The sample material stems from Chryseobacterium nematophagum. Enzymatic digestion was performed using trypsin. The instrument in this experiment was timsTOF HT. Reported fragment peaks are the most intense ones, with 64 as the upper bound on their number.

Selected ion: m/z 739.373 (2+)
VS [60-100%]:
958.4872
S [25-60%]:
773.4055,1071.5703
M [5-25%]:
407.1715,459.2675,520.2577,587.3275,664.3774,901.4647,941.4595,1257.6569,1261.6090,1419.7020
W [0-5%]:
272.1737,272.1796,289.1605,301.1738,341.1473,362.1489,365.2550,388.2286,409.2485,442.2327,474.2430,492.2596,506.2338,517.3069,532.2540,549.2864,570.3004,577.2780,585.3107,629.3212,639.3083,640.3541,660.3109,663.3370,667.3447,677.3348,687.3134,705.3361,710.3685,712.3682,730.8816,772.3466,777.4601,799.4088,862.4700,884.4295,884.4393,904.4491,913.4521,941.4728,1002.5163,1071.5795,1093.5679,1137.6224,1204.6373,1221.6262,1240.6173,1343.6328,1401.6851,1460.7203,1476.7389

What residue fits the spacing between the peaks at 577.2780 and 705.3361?
The match is glutamine (Q): gap 128.0581, residue mass 128.0586.

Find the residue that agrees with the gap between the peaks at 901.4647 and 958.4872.
With a residue mass of 57.0215, glycine (G) matches the gap of 57.0225.

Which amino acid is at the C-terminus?
The residue is arginine (R).

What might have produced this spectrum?
GYWIGQWQAVNR (99%)

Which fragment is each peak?
y2 = 289.1605 | y3 = 388.2286 | b3 = 407.1715 | y4 = 459.2675 | a4 = 492.2596 | b4 = 520.2577 | a5 = 549.2864 | y5-NH3 = 570.3004 | b5 = 577.2780 | y5 = 587.3275 | b6 = 705.3361 | y6 = 773.4055 | y7-NH3 = 884.4393 | y7 = 901.4647 | y8-NH3 = 941.4595 | y8 = 958.4872 | y9 = 1071.5703 | y10-NH3 = 1240.6173 | y10 = 1257.6569

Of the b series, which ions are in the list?
b3, b4, b5 and b6.

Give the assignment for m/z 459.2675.
m/z 459.2675 = y4; the last 4 residues (AVNR), charge 1+.

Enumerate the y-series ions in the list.
y2, y3, y4, y5, y6, y7, y8, y9 and y10.